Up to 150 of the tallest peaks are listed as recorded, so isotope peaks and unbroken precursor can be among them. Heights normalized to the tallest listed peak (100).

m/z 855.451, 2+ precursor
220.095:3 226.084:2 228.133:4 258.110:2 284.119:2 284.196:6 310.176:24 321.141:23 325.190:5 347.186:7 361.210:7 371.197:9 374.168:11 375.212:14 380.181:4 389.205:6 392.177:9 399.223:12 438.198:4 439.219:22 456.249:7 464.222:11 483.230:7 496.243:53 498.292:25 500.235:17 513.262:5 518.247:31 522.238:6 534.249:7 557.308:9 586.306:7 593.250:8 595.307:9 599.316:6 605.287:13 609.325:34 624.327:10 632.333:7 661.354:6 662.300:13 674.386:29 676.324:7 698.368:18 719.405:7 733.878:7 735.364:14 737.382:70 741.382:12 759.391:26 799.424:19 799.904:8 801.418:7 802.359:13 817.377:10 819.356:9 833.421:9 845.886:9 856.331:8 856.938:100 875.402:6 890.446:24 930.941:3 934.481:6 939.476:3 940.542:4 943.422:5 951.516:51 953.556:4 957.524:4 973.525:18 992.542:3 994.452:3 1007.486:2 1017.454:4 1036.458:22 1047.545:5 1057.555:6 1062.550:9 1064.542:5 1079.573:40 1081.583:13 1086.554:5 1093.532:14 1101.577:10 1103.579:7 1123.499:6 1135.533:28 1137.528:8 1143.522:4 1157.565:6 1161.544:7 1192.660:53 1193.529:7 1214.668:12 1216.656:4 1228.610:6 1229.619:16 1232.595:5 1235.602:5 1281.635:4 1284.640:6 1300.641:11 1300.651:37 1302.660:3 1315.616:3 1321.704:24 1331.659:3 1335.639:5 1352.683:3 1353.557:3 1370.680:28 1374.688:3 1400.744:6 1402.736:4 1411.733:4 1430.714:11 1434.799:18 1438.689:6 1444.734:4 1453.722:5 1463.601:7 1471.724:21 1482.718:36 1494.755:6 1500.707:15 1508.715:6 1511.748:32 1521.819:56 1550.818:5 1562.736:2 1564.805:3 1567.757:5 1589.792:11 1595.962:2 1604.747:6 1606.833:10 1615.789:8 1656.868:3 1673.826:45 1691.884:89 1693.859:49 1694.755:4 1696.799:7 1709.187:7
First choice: TSSLELQK[hydroxyisobutyryl]QLGEYK
Assignment confidence: 0.90
PTMs: hydroxyisobutyrylation on K8
Molecular formula: C75H124N18O27
Matched intensity: 33%
Bonds covered: 11 of 13
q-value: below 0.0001
From protein: Cingulin-like protein 1 (Cgnl1, Q6AW69)
Position in protein: 962-975
Species: Mus musculus
Peaks accounted for: 258.11: b3-H2O+, 310.18: y2+, 361.21: a4+, 371.20: b4-H2O+, 389.21: b4+, 439.22: y3+, 496.24: y4+, 500.24: b5-H2O+, 518.25: b5+, 599.32: b10-NH3++, 609.33: y5+, 661.35: y10++, 737.38: y6+, 741.38: b7-H2O+, 759.39: b7+, 934.48: y7-NH3+, 951.52: y7+, 973.53: b8+, 1062.55: y8-NH3+, 1079.57: y8+, 1101.58: b9+, 1192.66: y9+, 1214.67: b10+, 1321.70: y10+, 1400.74: b12+, 1434.80: y11+, 1521.82: y12+

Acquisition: Origin (species): Mus musculus. Experimental condition: material: kidney. Enzyme: trypsin. MS used: timsTOF Pro. These are deconvoluted peaks, so an ion of higher charge, the precursor included, can appear at its 1+ m/z.